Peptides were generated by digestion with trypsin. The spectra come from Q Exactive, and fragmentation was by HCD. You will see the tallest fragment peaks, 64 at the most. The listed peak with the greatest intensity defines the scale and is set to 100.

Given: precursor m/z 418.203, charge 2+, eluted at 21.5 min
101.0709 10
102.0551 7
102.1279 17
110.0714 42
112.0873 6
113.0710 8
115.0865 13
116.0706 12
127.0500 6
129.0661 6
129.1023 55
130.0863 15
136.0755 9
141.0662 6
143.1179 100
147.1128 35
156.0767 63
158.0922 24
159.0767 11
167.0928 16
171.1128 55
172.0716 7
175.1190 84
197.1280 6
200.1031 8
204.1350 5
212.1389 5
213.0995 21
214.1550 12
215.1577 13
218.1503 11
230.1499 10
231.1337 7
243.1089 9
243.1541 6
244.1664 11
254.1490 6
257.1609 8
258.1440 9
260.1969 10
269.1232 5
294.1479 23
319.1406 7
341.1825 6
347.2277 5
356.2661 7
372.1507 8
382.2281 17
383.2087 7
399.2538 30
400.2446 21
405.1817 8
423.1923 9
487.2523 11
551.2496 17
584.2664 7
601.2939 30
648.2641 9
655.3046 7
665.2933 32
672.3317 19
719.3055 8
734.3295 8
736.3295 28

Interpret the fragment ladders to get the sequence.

Precursor m/z 418.203, charge 2+, neutral mass 834.391 Da.

y series read C-terminus first; origin at water plus a proton (19.018):
y1 147.1128: +128.0950 = K
y2 294.1479: +147.0351 = M(+15.99)
y3 423.1923: +129.0444 = E
y? 551.2496: +128.0573 = a gap, perhaps Q, or A + G
y? 665.2933: +114.0437 = N
y? 736.3295: +71.0362 = A
The whole peptide (MH+) lies 99.07 above the last y ion, matching V

Reading, N- to C-terminus: VAN<gap 128.0573>EM(+15.99)K (unresolved stretches are given as masses).

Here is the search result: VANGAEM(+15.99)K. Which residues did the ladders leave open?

Gap 128.0573 -> GA (128.059)
Calculated mass 834.391 Da; observed 834.391 Da.

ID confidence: 0.99
Marked peaks:
E immonium	102.0551
y1-H2O	129.1023
y1-NH3	130.0863
a2	143.1179
y1	147.1128
b2	171.1128
y2-CH4SO	230.1499
ANG internal	243.1089
a3	257.1609
y2	294.1479
NGAE internal	372.1507
y3-H2O	405.1817
y3	423.1923
y5-CH4SO	487.2523
y5	551.2496
y6-CH4SO	601.2939
y6-NH3	648.2641
y6	665.2933
y7-CH4SO	672.3317
y7-NH3	719.3055
y7	736.3295